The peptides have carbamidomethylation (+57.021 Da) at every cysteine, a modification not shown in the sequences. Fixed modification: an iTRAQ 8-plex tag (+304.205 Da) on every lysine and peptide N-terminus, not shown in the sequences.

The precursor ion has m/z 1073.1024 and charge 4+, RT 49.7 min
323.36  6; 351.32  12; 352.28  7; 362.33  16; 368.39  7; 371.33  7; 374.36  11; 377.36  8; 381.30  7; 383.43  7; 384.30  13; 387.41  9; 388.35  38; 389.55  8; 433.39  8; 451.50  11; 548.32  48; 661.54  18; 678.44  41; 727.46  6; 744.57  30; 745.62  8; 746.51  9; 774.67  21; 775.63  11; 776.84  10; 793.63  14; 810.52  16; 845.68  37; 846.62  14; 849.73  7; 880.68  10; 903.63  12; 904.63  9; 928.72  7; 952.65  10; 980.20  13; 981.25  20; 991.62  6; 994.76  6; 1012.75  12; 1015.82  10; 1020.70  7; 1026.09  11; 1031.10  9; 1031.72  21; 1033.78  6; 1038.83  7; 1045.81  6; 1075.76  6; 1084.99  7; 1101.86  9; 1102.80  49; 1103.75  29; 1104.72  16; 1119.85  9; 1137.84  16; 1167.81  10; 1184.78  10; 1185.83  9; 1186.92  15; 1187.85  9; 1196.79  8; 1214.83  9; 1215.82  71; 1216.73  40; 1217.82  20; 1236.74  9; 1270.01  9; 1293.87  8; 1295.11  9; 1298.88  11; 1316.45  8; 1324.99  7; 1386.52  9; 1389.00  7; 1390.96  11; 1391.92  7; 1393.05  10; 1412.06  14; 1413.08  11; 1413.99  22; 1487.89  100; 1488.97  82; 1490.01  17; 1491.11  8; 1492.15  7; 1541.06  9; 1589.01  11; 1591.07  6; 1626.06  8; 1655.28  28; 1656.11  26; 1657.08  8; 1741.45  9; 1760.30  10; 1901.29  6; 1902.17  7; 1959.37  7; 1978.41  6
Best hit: GADILEQALPVKDPEEGKPPGVEQSNGLGK 99%
Molecular formula: C161[13C]28H314N48[15N]4O59
Precursor mass error: -4.3 ppm
Neutral mass: 4288.380 Da
Residues whose order the peaks leave open: P10-V11, K12-D13, P14-Q24, S25-N26, G27-G29
Labelled peaks:
  451.50 y1
  678.44 y4
  362.33 b1
  433.39 b2
  548.32 b3
  661.54 b4
  774.67 b5
  903.63 b6
  1031.72 b7
  1102.80 b8
  1215.82 b9
  1412.06 b11
  980.20 b13 2+
  1137.84 b24 3+
  1901.29 y13-H2O
  1214.83 y18-H2O 2+
  904.63 b6 isotope
  1103.75 b8 isotope
  1216.73 b9 isotope
  1413.08 b11 isotope

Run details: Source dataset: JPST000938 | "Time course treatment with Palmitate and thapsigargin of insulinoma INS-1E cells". Sample organism: Rattus rattus. Recorded for this sample: material: INS-1E insulinoma cells; strain: INS-1E. Proteins were digested with trypsin. How were the spectra acquired? On LTQ Orbitrap Velos, using CID. Fragments were measured at unit resolution, so match them within 0.5 m/z.